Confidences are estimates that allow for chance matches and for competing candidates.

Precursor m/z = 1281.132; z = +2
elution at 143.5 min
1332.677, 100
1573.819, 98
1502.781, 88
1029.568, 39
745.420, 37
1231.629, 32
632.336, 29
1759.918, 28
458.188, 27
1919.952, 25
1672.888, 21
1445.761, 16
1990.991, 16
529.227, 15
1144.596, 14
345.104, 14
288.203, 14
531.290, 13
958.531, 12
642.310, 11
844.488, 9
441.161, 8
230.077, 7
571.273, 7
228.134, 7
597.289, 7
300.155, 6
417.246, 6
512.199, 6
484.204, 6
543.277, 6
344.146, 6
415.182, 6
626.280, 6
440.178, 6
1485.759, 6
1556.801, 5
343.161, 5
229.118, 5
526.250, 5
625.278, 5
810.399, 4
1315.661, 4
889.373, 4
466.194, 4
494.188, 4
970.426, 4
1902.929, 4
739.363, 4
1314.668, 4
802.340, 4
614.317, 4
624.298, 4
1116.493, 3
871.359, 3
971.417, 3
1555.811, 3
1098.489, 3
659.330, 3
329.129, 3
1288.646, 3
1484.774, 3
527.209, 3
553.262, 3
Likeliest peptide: LNDDLAC(cam)SVAGITSDANVLTNELR
Reliability: near certain
Chemical formula: C105H177N31O41S
Monoisotopic mass: 2560.2439 Da
From protein: Proteasome subunit alpha type (LOC127351141, A0A8C4I413)
Position in protein: 68-91
Species: Dicentrarchus labrax
Measured neutral mass: 2560.249 Da
What each peak is:
1332.677, 100 <y12>
1573.819, 98 <y15>
1502.781, 88 <y14>
1029.568, 39 <y9>
745.420, 37 <y6>
1231.629, 32 <y11>
632.336, 29 <y5>
1759.918, 28 <y17>
458.188, 27 <b4>
1919.952, 25 <y18>
1672.888, 21 <y16>
1445.761, 16 <y13>
1990.991, 16 <y19>
529.227, 15 <n/a>
1144.596, 14 <y10>
345.104, 14 <NDD internal>
288.203, 14 <y2>
531.290, 13 <y4>
958.531, 12 <y8>
642.310, 11 <b6>
844.488, 9 <y7>
441.161, 8 <b4-NH3>
230.077, 7 <ND internal>
571.273, 7 <b5>
228.134, 7 <b2>
597.289, 7 <n/a>
300.155, 6 <DLA internal>
417.246, 6 <y3>
512.199, 6 <n/a>
484.204, 6 <n/a>
543.277, 6 <a5>
344.146, 6 <DDL internal>
415.182, 6 <DDLA internal>
626.280, 6 <n/a>
440.178, 6 <b4-H2O>
1485.759, 6 <y14-NH3>
1556.801, 5 <y15-NH3>
343.161, 5 <b3>
229.118, 5 <DL internal>
526.250, 5 <n/a>
625.278, 5 <b6-NH3>
810.399, 4 <n/a>
1315.661, 4 <y12-NH3>
889.373, 4 <b8>
466.194, 4 <n/a>
494.188, 4 <n/a>
970.426, 4 <b9-H2O>
1902.929, 4 <y18-NH3>
739.363, 4 <n/a>
1314.668, 4 <y12-H2O>
802.340, 4 <b7>
614.317, 4 <a6>
624.298, 4 <b6-H2O>
1116.493, 3 <b11>
871.359, 3 <b8-H2O>
971.417, 3 <b9-NH3>
1555.811, 3 <y15-H2O>
1098.489, 3 <b11-H2O>
659.330, 3 <n/a>
329.129, 3 <n/a>
1288.646, 3 <n/a>
1484.774, 3 <y14-H2O>
527.209, 3 <n/a>
553.262, 3 <b5-H2O>

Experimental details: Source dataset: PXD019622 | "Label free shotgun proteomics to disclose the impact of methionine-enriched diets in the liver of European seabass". Taxon: Dicentrarchus labrax. Sample conditions: material: liver; time: 85 days of feeding. enzyme=trypsin. Instrument for these spectra: Q Exactive.